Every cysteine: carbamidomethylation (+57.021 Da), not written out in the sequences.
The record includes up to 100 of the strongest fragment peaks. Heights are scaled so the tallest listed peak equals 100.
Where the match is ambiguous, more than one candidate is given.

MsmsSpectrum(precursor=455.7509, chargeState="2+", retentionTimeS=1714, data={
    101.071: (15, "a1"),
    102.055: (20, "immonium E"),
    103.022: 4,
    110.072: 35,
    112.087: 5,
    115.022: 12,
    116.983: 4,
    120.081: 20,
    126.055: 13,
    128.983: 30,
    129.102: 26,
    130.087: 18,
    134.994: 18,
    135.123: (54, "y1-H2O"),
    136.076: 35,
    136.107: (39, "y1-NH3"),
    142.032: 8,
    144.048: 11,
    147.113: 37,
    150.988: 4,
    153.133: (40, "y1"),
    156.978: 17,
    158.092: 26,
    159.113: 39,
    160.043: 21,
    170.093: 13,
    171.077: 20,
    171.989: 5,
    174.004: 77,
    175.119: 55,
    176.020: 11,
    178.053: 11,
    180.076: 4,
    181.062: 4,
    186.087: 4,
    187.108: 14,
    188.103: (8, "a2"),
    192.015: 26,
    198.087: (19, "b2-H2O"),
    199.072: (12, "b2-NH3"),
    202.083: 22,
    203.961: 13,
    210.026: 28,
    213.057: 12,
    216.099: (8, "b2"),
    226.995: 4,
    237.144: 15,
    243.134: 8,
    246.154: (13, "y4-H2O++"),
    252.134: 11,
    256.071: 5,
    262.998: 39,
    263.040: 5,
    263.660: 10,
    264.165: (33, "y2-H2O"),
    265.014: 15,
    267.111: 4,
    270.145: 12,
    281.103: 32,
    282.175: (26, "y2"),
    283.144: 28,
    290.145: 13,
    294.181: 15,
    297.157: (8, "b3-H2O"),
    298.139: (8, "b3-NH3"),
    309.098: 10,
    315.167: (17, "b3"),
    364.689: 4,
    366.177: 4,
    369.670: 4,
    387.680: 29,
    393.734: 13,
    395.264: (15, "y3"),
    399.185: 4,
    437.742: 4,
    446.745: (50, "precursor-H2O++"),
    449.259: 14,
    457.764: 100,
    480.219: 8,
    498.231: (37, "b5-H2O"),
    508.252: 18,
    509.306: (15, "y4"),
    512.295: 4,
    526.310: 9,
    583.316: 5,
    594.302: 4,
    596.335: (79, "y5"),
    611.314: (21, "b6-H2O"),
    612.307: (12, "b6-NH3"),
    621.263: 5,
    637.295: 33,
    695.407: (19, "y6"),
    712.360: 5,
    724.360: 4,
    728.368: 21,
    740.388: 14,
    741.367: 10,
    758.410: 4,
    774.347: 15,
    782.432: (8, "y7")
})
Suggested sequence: QSVSNLEK[+6.0201]
Confidence: 0.99
PTMs: a heavy SILAC label on K8 | Matched intensity: 31% | Observed mass: 909.487 Da

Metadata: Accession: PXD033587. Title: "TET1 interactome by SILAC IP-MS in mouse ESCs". The sample material stems from Mus musculus. Sample details: material: embryonic stem cells; silac mix: Tet1 FLAG IP (light) vs empty vector IP (heavy). Enzyme used for proteolysis: trypsin. The fragmentation method was HCD, and the measurements were made on LTQ Orbitrap Velos.